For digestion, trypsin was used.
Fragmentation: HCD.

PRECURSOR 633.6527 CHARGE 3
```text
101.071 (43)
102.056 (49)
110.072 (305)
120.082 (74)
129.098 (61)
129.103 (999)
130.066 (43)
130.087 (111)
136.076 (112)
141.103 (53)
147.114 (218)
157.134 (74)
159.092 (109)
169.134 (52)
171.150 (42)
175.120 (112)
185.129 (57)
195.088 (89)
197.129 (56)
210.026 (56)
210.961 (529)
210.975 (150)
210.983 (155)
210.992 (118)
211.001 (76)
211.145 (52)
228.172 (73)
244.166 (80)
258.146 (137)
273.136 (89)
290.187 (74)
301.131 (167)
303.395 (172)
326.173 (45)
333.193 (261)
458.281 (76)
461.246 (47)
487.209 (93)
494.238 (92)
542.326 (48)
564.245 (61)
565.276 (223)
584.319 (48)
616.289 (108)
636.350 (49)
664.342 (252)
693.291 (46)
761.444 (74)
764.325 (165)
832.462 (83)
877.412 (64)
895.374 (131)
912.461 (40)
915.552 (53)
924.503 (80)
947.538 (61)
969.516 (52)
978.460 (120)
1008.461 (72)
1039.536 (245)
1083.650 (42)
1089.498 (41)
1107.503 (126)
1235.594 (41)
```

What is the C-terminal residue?
Lysine (K)

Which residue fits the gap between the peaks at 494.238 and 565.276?
The interval measures 71.038 and matches alanine (A), residue mass 71.037.

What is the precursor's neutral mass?
That works out to 1897.936 Da: (m/z − 1.00728) × 3.

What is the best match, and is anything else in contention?
HGDLAAVKETLAEC(cam)EQK
Assignment confidence: 99%
Next best: none

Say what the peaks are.
129.103 → y1-H2O
110.072 → imm H
664.342 → b7
565.276 → b6
147.114 → y1
764.325 → y6
258.146 → y2-NH3
1107.503 → y9
978.460 → y8
130.087 → y1-NH3
494.238 → b5
195.088 → b2
877.412 → y7
564.245 → y4
636.350 → a7
102.056 → imm E
461.246 → b9++
693.291 → y5
101.071 → imm Q
1235.594 → y10
1089.498 → y9-H2O